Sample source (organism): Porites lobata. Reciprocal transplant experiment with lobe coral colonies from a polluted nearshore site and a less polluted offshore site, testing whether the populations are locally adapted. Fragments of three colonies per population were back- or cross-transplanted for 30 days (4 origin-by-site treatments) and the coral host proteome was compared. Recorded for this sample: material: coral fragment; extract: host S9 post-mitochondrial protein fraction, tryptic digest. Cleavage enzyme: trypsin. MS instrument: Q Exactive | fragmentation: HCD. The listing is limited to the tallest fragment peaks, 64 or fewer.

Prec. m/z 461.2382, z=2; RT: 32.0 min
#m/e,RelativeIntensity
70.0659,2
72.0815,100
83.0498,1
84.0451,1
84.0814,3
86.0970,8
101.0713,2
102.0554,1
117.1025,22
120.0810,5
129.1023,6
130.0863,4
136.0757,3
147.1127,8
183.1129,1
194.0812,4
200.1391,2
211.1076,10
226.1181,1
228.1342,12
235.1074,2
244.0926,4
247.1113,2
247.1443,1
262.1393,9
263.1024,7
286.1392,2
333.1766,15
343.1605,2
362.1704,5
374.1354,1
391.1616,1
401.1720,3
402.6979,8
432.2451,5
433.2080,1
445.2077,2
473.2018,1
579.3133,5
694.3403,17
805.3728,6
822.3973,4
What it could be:
#1 VQDFVADK (0.99)
PTMs: none; Chemical formula: C41H64N10O14; Matched intensity: 83%; Bonds covered: 7 of 7; Protein's organism: Porites lobata; Observed mass: 920.462 Da; Order not fixed by the main ion series: none
Annotation: 72.08 = imm V, 694.34 = y6+, 333.18 = y3+, 228.13 = b2+, 211.11 = b2-NH3+, 262.14 = y2+, 402.70 = y7-H2O++, 147.11 = y1+, 263.10 = internal-DF, 129.10 = y1-H2O+, 805.37 = y7-NH3+, 579.31 = y5+, 362.17 = internal-DFV, 120.08 = imm F, 432.25 = y4+, 130.09 = y1-NH3+, 244.09 = internal-QD, 822.40 = y7+, 84.08 = imm K-NH3, 343.16 = b3+, 235.11 = internal-DF-CO, 200.14 = a2+, 101.07 = imm Q, 286.14 = internal-VAD, 473.20 = b4-NH3+, 84.05 = imm Q-NH3, 433.21 = internal-DFVA, 391.16 = internal-QDF, 247.14 = internal-FV